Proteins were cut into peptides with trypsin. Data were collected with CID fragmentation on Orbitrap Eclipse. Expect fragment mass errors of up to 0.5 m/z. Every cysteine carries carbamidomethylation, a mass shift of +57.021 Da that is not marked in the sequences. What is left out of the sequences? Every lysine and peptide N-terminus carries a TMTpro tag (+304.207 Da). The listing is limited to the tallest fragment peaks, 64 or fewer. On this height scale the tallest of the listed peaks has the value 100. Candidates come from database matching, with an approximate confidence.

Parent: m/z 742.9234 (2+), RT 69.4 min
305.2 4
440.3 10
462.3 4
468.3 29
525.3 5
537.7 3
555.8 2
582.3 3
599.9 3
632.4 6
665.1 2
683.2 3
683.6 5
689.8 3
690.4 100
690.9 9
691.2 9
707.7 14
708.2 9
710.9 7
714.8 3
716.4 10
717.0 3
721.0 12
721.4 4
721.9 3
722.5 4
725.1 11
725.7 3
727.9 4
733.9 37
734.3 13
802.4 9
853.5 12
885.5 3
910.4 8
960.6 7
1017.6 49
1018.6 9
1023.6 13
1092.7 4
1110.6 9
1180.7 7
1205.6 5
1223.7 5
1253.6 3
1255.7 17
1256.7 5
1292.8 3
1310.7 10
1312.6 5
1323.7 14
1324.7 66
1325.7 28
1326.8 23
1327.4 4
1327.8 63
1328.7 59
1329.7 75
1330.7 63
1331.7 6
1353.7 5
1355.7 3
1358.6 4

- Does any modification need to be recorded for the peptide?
  The answer is no.

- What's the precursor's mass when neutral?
  The m/z less the proton mass (1.00728), all multiplied by 2, is 1483.832 Da.

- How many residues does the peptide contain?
  12 residues long.

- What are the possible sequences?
  YGGTGLGLSISR [0.99]

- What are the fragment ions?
  1017.6 -> y11 | 733.9 -> p-H2O^2 | 468.3 -> b1 | 1023.6 -> b8 | 853.5 -> b6 | 440.3 -> a1 | 1310.7 -> b11 | 1110.6 -> b9 | 802.4 -> y8 | 1018.6 -> y11 M+1 | 910.4 -> b7 | 960.6 -> y10 | 632.4 -> y6 | 1205.6 -> b10-H2O | 1223.7 -> b10 | 525.3 -> b2 | 462.3 -> y4 | 1092.7 -> b9-H2O | 1292.8 -> b11-H2O | 885.5 -> y9-H2O | 582.3 -> b3